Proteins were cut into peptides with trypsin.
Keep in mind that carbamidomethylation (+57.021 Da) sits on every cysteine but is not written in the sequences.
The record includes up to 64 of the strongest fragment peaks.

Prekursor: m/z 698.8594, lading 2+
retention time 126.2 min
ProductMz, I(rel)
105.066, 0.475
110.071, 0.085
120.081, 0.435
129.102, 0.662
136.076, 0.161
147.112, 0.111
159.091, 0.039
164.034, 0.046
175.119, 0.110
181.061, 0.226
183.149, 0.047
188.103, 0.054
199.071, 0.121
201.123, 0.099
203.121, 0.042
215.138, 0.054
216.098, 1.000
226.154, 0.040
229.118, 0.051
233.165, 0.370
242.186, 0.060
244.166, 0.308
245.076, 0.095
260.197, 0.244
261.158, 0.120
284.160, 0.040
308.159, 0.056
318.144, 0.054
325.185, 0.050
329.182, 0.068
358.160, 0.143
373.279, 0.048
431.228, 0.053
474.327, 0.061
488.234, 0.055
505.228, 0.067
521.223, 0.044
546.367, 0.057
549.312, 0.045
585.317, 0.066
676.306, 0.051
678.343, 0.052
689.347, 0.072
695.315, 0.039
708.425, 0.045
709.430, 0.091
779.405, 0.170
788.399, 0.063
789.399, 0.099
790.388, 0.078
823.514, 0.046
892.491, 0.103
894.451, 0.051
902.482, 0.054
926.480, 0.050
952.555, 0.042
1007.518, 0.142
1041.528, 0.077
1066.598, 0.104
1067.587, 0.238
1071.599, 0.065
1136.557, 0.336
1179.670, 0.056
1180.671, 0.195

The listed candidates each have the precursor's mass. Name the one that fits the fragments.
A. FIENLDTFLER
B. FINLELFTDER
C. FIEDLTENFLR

It's C: FIEDLTENFLR.

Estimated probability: 0.99
Interpreted peaks: imm. F = 120.081, a(2) = 233.165, y(9) = 1136.557, y(6) = 779.405, IED internal = 358.160, y(8) = 1007.518, b(2) = 261.158, y(1) = 175.119, y(7) = 892.491, b(4) = 505.228, y(4) = 549.312
Probably mixed in: SQIDELYATIKI, 2+, precursor 697.38. Ions: b(2) = 216.098, y(2) = 260.197, b(3) = 329.182, y(3) = 373.279, y(4) = 474.327, y(6) = 708.425